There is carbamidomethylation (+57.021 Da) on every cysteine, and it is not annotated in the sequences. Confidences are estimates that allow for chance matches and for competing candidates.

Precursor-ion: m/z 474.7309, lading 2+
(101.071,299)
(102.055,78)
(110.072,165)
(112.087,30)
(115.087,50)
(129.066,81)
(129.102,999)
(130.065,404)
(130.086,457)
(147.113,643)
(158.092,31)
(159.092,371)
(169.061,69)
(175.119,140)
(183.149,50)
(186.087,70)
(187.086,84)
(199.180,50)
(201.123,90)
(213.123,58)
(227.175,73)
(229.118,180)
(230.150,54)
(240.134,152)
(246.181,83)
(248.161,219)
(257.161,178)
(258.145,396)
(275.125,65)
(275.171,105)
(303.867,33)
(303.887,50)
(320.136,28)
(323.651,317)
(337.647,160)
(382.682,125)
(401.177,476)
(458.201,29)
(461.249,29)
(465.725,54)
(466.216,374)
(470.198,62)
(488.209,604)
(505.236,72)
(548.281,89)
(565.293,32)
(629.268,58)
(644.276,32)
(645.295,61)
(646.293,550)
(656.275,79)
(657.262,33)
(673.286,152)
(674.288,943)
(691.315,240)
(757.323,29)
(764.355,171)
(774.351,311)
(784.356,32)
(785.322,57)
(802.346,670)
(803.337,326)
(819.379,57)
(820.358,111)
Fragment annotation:
y1: 147.113
y2: 275.171
y3: 461.249
y4: 548.281
b3: 401.177
b4: 488.209
b5: 674.288
b5^2: 337.647
b6: 802.346
y1-H2O: 129.102
y1-NH3: 130.086
y2-H2O: 257.161
y2-NH3: 258.145
y5-H2O: 645.295
b4-H2O: 470.198
b5-H2O: 656.275
b5-NH3: 657.262
b6-NH3: 785.322
a5: 646.293
a6: 774.351
prec-H2O^2: 465.725
prec-NH3^2: 466.216
imm Q: 101.071
imm E: 102.055
imm R-NH3: 112.087
imm W: 159.092
Proposed sequence: REDSWQK - 98%
PTMs: none; Elemental formula: C40H61N13O14; Calculated mass: 947.4461 Da; Share of listed intensity explained: 67%; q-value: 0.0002; Source protein: Ceramide transfer protein (CERT1, Q9Y5P4); Position in protein: 269-275; Species: Homo sapiens

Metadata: Origin (species): Homo sapiens. Proteins were subjected to digestion with trypsin. MS2 spectra: HCD, acquired on Q Exactive.